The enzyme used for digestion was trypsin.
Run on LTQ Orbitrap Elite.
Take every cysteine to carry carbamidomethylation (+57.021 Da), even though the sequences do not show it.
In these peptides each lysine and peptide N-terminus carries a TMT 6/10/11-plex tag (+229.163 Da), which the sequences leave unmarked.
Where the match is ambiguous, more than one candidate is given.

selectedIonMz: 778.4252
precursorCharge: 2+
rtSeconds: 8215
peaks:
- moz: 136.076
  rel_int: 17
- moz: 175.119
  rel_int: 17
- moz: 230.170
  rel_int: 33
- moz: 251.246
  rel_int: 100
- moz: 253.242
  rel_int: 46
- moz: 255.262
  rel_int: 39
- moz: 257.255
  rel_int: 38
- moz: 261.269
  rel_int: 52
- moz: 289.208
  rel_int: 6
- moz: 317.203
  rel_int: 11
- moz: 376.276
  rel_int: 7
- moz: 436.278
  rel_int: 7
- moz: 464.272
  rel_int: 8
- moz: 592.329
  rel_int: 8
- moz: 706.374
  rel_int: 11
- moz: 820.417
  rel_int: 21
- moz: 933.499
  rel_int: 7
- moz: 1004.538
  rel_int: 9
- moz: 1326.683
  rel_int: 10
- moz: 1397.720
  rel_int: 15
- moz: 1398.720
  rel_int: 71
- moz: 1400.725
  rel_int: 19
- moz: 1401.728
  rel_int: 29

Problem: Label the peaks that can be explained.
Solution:
- 136.076: immonium Y
- 175.119: y1
- 230.170: cleaved tag
- 289.208: a1
- 317.203: b1
- 436.278: a2
- 464.272: b2
- 592.329: b3
- 706.374: b4
- 820.417: b5
- 933.499: b6
- 1004.538: b7

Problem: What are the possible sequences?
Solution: {"SFQNNLATYLR": "almost certain, 99%"}